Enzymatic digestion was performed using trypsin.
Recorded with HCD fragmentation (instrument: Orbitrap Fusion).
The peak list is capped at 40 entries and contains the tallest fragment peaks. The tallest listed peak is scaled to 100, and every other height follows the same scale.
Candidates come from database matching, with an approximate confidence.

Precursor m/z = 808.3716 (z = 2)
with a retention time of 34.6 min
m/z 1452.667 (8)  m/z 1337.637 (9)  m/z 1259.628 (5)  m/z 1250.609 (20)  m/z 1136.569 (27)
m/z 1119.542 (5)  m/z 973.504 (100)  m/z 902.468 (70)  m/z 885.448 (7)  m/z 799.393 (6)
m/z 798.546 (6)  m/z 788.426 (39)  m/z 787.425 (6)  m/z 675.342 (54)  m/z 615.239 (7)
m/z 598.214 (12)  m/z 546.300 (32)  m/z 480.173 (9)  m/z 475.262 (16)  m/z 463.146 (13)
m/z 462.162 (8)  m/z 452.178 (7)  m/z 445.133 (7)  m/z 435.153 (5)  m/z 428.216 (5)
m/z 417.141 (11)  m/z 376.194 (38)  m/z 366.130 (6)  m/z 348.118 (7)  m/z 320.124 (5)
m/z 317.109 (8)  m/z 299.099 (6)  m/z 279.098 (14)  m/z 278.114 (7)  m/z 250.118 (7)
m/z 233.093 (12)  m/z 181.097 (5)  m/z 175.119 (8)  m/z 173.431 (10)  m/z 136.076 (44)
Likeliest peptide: YDSNYANIEAVGGSR (99%)
Modified residues: none
Theoretical neutral mass: 1614.7274 Da
Backbone bonds with an ion: 12 of 14
Precursor neutral mass: 1614.729 Da
Residues the ladder does not order: G12-S14
Peak annotations: 175.12 (y1+), 376.19 (y4+), 475.26 (y5+), 546.30 (y6+), 675.34 (y7+), 788.43 (y8+), 902.47 (y9+), 973.50 (y10+), 1136.57 (y11+), 1250.61 (y12+), 1337.64 (y13+), 1452.67 (y14+), 279.10 (b2+), 366.13 (b3+), 480.17 (b4+), 885.45 (y9-NH3+), 1119.54 (y11-NH3+), 348.12 (b3-H2O+), 462.16 (b4-H2O+), 463.15 (b4-NH3+), 452.18 (a4+), 250.12 (int(NY-CO)), 278.11 (int(NY)), 299.10 (int(DSN-H2O)), 317.11 (int(DSN)), 428.22 (int(ANIE)), 136.08 (imm(Y))